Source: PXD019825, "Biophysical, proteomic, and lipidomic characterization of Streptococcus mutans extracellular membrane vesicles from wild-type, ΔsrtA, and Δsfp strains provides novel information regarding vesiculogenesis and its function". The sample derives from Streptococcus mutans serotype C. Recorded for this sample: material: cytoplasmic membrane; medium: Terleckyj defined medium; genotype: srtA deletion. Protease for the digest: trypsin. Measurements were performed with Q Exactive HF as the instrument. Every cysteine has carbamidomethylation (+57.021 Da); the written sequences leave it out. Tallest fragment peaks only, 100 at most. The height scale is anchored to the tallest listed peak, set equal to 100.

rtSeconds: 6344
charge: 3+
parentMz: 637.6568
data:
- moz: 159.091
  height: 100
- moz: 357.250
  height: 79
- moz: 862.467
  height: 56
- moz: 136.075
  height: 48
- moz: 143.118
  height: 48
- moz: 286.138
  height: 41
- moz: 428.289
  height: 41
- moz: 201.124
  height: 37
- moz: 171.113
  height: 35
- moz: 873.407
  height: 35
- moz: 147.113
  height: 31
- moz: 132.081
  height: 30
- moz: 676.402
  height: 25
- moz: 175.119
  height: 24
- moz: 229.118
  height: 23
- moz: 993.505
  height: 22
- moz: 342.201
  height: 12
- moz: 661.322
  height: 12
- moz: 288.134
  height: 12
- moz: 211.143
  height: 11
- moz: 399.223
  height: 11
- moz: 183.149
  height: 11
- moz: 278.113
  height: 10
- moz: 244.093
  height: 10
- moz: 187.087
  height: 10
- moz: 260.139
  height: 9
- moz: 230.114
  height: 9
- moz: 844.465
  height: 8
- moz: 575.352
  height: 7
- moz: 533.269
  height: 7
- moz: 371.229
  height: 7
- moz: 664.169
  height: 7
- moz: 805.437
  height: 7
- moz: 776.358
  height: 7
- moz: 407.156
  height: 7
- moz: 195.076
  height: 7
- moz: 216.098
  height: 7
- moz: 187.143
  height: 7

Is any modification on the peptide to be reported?
Modifications to report: none.

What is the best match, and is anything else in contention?
AVDILYNEMGETFAPLK
Chance of being right: 0.99

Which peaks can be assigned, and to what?
136.08 -> Y immonium | 143.12 -> a(2) | 147.11 -> y(1) | 171.11 -> b(2) | 183.15 -> internal PL-CO | 201.12 -> internal DI-CO | 211.14 -> internal PL | 216.10 -> internal NE-CO | 229.12 -> internal DI | 244.09 -> internal NE | 278.11 -> internal YN | 286.14 -> b(3) | 342.20 -> internal DIL | 357.25 -> y(3) | 371.23 -> a(4) | 399.22 -> b(4) | 407.16 -> internal YNE | 428.29 -> y(4) | 575.35 -> y(5) | 676.40 -> y(6) | 805.44 -> y(7) | 862.47 -> y(8) | 993.51 -> y(9)

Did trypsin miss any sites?
The peptide contains none.